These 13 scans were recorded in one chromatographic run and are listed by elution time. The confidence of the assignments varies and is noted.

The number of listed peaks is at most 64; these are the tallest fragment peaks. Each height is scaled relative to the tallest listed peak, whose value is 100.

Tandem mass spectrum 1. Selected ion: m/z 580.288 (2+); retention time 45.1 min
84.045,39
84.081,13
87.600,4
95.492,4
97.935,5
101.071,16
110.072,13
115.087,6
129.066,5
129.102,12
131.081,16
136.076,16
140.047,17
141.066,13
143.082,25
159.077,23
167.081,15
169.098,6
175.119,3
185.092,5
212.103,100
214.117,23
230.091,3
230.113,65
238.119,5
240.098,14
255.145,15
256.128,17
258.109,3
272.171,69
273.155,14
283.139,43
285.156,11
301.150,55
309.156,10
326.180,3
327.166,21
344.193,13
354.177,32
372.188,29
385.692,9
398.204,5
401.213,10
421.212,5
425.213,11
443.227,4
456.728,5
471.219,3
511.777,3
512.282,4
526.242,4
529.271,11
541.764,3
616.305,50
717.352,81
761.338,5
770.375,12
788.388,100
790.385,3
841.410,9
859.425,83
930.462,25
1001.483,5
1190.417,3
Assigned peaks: y1 +R 175.119; y2 +P 272.171; y3 +E 401.213; y4 +Q 529.271; y5 +S 616.305; y6 +T 717.352; y7 +A 788.388; y8 +A 859.425; y9 +A 930.462; b2 +AS 159.077; b3 +A 230.113; b4 +A 301.150; b5 +A 372.188; b6 +A 443.227; y2-NH3 255.145; y7-H2O 770.375; y7-H2O 2+ 385.692; y8-H2O 841.410; y8-H2O 2+ 421.212; y9-H2O 2+ 456.728; b2-H2O 141.066; b3-H2O 212.103; b4-H2O 283.139; b5-H2O 354.177; b6-H2O 425.213; a2 131.081; a4 273.155; a5 344.193; int AA-CO 115.087; int AA 143.082; int AAA 214.117; int QE-H2O 240.098; int QE 258.109; int AAAA 285.156; immonium E-H2O 84.045; immonium Q 101.071
Putative IDs:
- ASAAAATSQEPR (confidence 99%)
PTMs: none
Monoisotopic mass: 1158.5629 Da
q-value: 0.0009
Measured neutral mass: 1158.561 Da

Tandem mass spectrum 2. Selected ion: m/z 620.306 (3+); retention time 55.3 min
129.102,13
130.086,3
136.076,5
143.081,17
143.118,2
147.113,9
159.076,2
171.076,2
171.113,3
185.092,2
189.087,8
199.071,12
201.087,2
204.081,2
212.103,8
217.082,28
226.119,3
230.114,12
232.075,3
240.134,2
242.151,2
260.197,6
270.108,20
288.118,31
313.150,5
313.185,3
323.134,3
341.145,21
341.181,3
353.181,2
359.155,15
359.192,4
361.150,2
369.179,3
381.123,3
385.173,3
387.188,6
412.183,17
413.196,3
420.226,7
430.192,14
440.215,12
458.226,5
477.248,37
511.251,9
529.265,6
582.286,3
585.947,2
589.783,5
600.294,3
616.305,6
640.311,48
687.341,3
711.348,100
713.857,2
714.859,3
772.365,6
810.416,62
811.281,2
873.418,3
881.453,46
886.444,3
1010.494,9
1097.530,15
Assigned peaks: y1 +K 147.113; y3 +N(deam)P 359.192; y6 2+ +HYN 387.188; b5 616.305; b6 +A 687.341; b8 +QA 886.444; y1-H2O 129.102; y1-NH3 130.086; y3-H2O 341.181; immonium Y 136.076
Putative IDs:
- RAWAMAQAVTHYNN(deam)PK (confidence 25%)
- RAWAMAQAVTHYNNPK picked at isotope +1 (confidence 10%)
- RAWAMAQ(deam)AVTHYNNPK (confidence 10%)
The 1 Da shift has two readings: isotope or deamidation.
Measured neutral mass: 1857.896 Da

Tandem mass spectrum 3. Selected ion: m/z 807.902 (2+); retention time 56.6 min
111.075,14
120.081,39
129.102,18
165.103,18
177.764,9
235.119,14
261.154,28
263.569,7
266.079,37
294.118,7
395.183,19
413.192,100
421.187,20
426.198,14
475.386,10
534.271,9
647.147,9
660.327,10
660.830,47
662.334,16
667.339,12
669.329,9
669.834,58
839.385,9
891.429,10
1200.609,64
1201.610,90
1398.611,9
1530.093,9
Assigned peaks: y3 +GGK 261.154; y4 +C(cam) 421.187; y5 +L 534.271; y6 +Q 662.334; y11 1200.609; y12 2+ +H 669.329; b3 +FQH 413.192; y1-H2O 129.102; y12-H2O 2+ 660.327; y12-NH3 2+ 660.830; b3-H2O 395.183; int HP 235.119; int PVND 426.198; int PVNDIQ 667.339; immonium F 120.081; y12 2+ 13C 669.834; y11 13C 1201.610
Putative IDs:
- FQHPVNDIQLC(cam)GGK picked at isotope +2 (confidence 90%)
PTMs: carbamidomethylation on C11
Monoisotopic mass: 1611.7828 Da
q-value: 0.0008
Protein match: WD repeat-containing protein 54 beta-propeller domain-containing protein (NEMVEDRAFT_v1g166198, A7S438)
Measured neutral mass: 1613.789 Da (M+2 peak)

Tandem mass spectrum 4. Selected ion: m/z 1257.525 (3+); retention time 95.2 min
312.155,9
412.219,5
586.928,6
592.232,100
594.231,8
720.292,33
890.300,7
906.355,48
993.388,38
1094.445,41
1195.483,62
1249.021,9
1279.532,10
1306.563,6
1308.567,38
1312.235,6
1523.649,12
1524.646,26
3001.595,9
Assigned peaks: y4 592.232; y5 +Q 720.292; y7 +GE 906.355; y8 +S 993.388; y9 +T 1094.445; y10 +T 1195.483; y11 +L 1308.567; y13 +SQ 1523.649; b12 1279.532; int DPV 312.155; y13 13C 1524.646
Putative IDs:
- GADPVDDNQMHVYNAETDSWSQLTTSGEQPC(cam)C(cam)R picked at isotope +2 (confidence 80%)
- GADPVDDNQMHVYN(deam)AETDSWSQLTTSGEQPC(cam)C(cam)R picked at isotope +1 (confidence 5%)
The 1 Da shift has two readings: isotope or deamidation.
Protein match: Rab9 effector protein with kelch motifs (NEMVEDRAFT_v1g227966, A7RGV9)
Measured neutral mass: 3769.553 Da (M+2 peak)

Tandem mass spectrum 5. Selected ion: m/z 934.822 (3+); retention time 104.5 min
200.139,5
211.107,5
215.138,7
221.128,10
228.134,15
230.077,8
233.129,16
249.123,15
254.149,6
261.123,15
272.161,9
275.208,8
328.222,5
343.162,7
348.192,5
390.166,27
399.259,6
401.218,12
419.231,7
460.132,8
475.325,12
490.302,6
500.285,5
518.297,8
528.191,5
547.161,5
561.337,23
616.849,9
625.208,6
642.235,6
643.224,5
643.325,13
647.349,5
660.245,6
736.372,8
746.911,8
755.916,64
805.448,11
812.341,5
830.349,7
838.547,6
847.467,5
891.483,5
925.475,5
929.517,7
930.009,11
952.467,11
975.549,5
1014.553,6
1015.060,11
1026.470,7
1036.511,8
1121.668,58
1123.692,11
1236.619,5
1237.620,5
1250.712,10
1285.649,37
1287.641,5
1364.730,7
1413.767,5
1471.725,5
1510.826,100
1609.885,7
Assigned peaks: y2 +KK 275.208; y4 +SI 475.325; y7 +HLI 838.547; y10 +PGE 1121.668; y10 2+ 561.337; y11 +E 1250.712; y12 +Y 1413.767; y13 +P 1510.826; y13 2+ 755.916; y14 +V 1609.885; y14 2+ 805.448; y16 2+ +TF 929.517; y18 2+ +GI 1014.553; b2 +IN 228.134; b3 +D 343.162; b6 +DDS 660.245; b8 +LG 830.349; y11-H2O 2+ 616.849; y13-H2O 2+ 746.911; b2-NH3 211.107; b6-H2O 642.235; b6-NH3 643.224; b8-H2O 812.341; b10-H2O 1026.470; a2 200.139; int IT 215.138; int TF-CO 221.128; int ND 230.077; int PY-CO 233.129; int TF 249.123; int GIT-H2O 254.149; int PY 261.123; int GIT 272.161; int TFV 348.192; int PYE 390.166; int GITF 419.231; int NDDD 460.132; int PGEHLI 647.349; y18 2+ 13C 1015.060
Putative IDs:
- INDDDSLGITFVPYEPGEHLISIKK picked at isotope +2 (confidence 99%)
PTMs: none
Monoisotopic mass: 2799.4331 Da
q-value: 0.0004
Protein match: Calponin-homology (CH) domain-containing protein (NEMVEDRAFT_v1g239614, A7RNL3)
Measured neutral mass: 2801.444 Da (M+2 peak)

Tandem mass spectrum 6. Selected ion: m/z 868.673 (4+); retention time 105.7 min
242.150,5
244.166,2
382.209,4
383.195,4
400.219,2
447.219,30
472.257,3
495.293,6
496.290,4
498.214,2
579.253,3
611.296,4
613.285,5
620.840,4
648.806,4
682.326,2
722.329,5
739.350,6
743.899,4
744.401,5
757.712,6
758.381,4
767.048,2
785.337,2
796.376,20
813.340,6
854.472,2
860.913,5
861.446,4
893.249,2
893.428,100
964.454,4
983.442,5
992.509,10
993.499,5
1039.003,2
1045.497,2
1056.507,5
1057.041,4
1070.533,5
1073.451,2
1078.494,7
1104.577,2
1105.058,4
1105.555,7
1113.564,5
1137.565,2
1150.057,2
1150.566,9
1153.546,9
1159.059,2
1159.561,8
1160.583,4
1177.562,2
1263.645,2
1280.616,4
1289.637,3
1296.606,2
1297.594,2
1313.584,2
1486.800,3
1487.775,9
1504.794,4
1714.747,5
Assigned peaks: y3 +C(cam)YR 498.214; y4 +I 611.296; y5 +A 682.326; y6 +G 739.350; y7 +G 796.376; y8 +P 893.428; y8 2+ 447.219; y9 +Y 1056.507; y10 +P 1153.546; y11 +C(cam) 1313.584; b2 +QL 242.150; b4 +SA 400.219; b14 1504.794; b21 2+ 1159.561; b23 2+ +PY 1289.637; y6-NH3 722.329; b4-H2O 382.209; b4-NH3 383.195; b5-H2O 495.293; b9-H2O 2+ 472.257; b14-H2O 1486.800; b14-NH3 1487.775; b14-H2O 2+ 743.899; b14-NH3 2+ 744.401; b16-NH3 2+ 861.446; b21-H2O 2+ 1150.566; b23-H2O 2+ 1280.616
Putative IDs:
- QLSAIPHVDTITIDPHKSGFC(cam)PYPGGAIC(cam)YR picked at isotope +1 (confidence 90%)
PTMs: carbamidomethylation on C21 and carbamidomethylation on C29
Monoisotopic mass: 3469.6911 Da
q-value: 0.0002
Measured neutral mass: 3470.663 Da (M+1 peak)

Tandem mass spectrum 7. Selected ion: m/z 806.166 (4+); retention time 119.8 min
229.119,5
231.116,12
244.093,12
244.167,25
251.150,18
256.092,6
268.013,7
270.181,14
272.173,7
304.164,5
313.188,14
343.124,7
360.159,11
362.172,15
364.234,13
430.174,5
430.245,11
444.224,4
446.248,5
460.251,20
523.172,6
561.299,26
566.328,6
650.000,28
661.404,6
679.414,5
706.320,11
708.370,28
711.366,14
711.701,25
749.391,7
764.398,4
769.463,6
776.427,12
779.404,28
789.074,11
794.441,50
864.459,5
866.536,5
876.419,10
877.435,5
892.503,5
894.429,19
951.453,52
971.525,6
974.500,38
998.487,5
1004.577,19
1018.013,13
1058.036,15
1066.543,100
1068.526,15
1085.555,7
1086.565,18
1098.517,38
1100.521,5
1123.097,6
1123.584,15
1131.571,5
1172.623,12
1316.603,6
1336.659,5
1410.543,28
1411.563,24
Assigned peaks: y2 +PR 272.173; y6 769.463; y10 3+ 430.245; y16 2+ 974.500; y16 3+ 650.000; y17 2+ +S 1018.013; y18 2+ +P 1066.543; y18 3+ 711.366; y19 2+ +I 1123.097; y20 2+ +V 1172.623; b3 +AVV 270.181; b9 876.419; y18-NH3 2+ 1058.036; int GGVV 313.188; int VFD 362.172; y18 3+ 13C 711.701
Putative IDs:
- AVVFDMGGVVIPSPEATFNKFEDQQKLPR picked at isotope +2 (confidence 90%)
PTMs: none
Monoisotopic mass: 3218.6434 Da
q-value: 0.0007
Protein match: Acyl-CoA dehydrogenase family member 10 (NEMVEDRAFT_v1g102677, A7S305)
Measured neutral mass: 3220.635 Da (M+2 peak)

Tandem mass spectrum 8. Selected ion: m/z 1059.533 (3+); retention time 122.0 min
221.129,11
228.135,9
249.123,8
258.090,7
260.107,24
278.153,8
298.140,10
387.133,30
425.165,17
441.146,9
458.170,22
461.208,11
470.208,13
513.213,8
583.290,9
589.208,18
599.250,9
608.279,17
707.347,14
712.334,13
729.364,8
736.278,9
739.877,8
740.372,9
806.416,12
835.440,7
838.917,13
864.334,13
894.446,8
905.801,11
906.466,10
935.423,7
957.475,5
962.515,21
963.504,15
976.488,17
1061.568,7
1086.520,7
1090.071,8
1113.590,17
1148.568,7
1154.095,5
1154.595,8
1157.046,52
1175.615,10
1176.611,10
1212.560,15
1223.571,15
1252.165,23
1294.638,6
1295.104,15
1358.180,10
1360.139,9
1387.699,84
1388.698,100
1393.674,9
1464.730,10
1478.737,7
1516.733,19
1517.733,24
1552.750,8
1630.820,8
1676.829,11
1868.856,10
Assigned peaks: y10 1113.590; y13 +PHM 1478.737; y13 2+ 739.877; y15 +PT 1676.829; y15 2+ 838.917; y17 2+ +FQ 976.488; y20 2+ +ELL 1154.095; y22 2+ +PV 1252.165; y24 2+ +PD 1358.180; b2 +FT 249.123; b4 +PD 461.208; y16-NH3 2+ 894.446; b17-H2O 2+ 957.475; a2 221.129; y13 2+ 13C 740.372; y20 2+ 13C 1154.595
Putative IDs:
- FTPDPDPVELLFQPTPHMPTQTATEPIR picked at isotope +1 (confidence 90%)
PTMs: none
Monoisotopic mass: 3174.5696 Da
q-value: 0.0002
Protein match: Uncharacterized protein (NEMVEDRAFT_v1g222210, A7T4H0)
Measured neutral mass: 3175.577 Da (M+1 peak)

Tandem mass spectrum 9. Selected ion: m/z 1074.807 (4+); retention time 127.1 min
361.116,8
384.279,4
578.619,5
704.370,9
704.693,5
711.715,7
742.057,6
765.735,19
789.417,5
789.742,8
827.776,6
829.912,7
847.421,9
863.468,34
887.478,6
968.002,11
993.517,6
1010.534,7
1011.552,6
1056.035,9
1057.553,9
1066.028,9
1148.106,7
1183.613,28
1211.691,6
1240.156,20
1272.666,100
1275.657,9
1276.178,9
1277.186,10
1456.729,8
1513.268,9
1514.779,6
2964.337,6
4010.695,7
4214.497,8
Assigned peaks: y11 1272.666; y13 +EI 1514.779; b17 2+ 863.468; b20 2+ +PQC(cam) 1056.035; b20 3+ 704.370; b21 3+ +I 742.057; b22 2+ +A 1148.106; b22 3+ 765.735; b23 2+ +A 1183.613; b23 3+ 789.417; b24 2+ +I 1240.156; b25 2+ +A 1275.657; y9-NH3 1057.553; int C(cam)AE 361.116
Putative IDs:
- KMSLATLGNETARPAIAPQC(cam)IAAIAC(cam)AEIPTTQDLEIIDK picked at isotope +1 (confidence 60%)
Measured neutral mass: 4295.199 Da (M+1 peak)

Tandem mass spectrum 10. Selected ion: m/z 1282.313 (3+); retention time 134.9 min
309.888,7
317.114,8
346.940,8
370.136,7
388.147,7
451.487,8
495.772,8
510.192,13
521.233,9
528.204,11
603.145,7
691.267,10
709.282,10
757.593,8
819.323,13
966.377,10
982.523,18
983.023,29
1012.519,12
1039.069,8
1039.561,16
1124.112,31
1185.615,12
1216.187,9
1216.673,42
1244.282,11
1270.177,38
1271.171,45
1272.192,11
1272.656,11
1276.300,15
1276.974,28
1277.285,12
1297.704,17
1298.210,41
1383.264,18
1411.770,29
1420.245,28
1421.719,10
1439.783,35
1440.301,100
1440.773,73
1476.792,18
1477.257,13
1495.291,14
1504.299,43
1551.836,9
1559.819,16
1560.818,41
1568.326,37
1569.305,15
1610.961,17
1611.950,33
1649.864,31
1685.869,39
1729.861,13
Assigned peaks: y13 1476.792; y17 2+ 982.523; y18 2+ +I 1039.069; y20 2+ +GL 1124.112; y22 2+ +AL 1216.187; y23 2+ +Y 1297.704; y27 2+ 1439.783; y28 2+ +E 1504.299; y29 2+ +Q 1568.326; y30 2+ +Y 1649.864; b5 388.147; b8 +SAY 709.282; b10 +QE 966.377; y28-H2O 2+ 1495.291; y29-NH3 2+ 1559.819; b5-H2O 370.136; b7-H2O 528.204; b8-H2O 691.267; b9-H2O 819.323; p-NH3 3+ 1276.300; y17 2+ 13C 983.023; y23 2+ 13C 1298.210
Putative IDs:
- DGTGGSAYQEGGGLYALGLIHVNHGGNITEYLLQQLK picked at isotope +1 (confidence 90%)
PTMs: none
Monoisotopic mass: 3842.9228 Da
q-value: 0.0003
Protein match: 26S proteasome non-ATPase regulatory subunit 1 (NEMVEDRAFT_v1g193603, A7SUA4)
Measured neutral mass: 3843.917 Da (M+1 peak)

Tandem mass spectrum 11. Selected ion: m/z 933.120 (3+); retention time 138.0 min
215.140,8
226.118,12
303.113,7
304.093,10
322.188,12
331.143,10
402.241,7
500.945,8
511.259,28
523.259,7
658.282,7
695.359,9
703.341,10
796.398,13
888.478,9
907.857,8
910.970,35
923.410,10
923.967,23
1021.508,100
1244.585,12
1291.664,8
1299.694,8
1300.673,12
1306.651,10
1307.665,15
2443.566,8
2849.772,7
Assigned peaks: y2 +FR 322.188; y3 2+ +E 226.118; y5 +MI 695.359; y6 +T 796.398; y8 +PQ 1021.508; y8 2+ 511.259; y11 +GDL 1306.651; b11 1244.585; y11 13C 1307.665
Putative IDs:
- GIDDVTWDKDVIMGDLPQTMIEFR picked at isotope +3 (confidence 90%)
PTMs: none
Monoisotopic mass: 2793.3354 Da
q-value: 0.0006
Protein match: Lysophosphatidic acid phosphatase type 6 (NEMVEDRAFT_v1g243021, A7S5L1)
Measured neutral mass: 2796.338 Da (M+3 peak)

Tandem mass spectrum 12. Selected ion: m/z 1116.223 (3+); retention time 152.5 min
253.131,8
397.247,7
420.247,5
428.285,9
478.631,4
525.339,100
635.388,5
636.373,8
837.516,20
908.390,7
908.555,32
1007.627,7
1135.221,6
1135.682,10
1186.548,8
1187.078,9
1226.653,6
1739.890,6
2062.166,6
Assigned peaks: y4 428.285; y5 +P 525.339; y8 +ALQ 837.516; y9 +A 908.555; y10 +V 1007.627; y11 +Q 1135.682; y6-NH3 636.373
Putative IDs:
- QEWSN(deam)GSVGMLGMSWGGFNALQVAALQPPALK picked at isotope +1 (confidence 25%)
- QEWSNGSVGMLGMSWGGFNALQVAALQPPALK picked at isotope +2 (confidence 25%)
- QEWSNGSVGMLGMSWGGFN(deam)ALQVAALQPPALK picked at isotope +1 (confidence 5%)
The 1 Da shift has two readings: isotope or deamidation.
Measured neutral mass: 3345.647 Da (M+1 peak)

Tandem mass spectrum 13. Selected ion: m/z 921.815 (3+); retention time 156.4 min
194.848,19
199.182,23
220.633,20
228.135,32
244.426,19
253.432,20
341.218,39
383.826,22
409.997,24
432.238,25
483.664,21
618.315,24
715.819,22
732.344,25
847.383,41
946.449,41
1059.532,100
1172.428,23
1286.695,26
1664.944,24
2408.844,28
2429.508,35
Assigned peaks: y3 +AWR 432.238; y4 +W 618.315; y5 +N 732.344; y6 +D 847.383; y7 +V 946.449; y8 +L 1059.532; b3 +LIN 341.218; a2 199.182; int IN 228.135
Putative IDs:
- LINYPANM(ox)QSVVQQVLVDNWAWR picked at isotope +3 (confidence 75%)
Measured neutral mass: 2762.423 Da (M+3 peak)

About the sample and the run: This one is from Nematostella vectensis. Digestion enzyme: trypsin. Instrument = Q Exactive; fragmentation = HCD.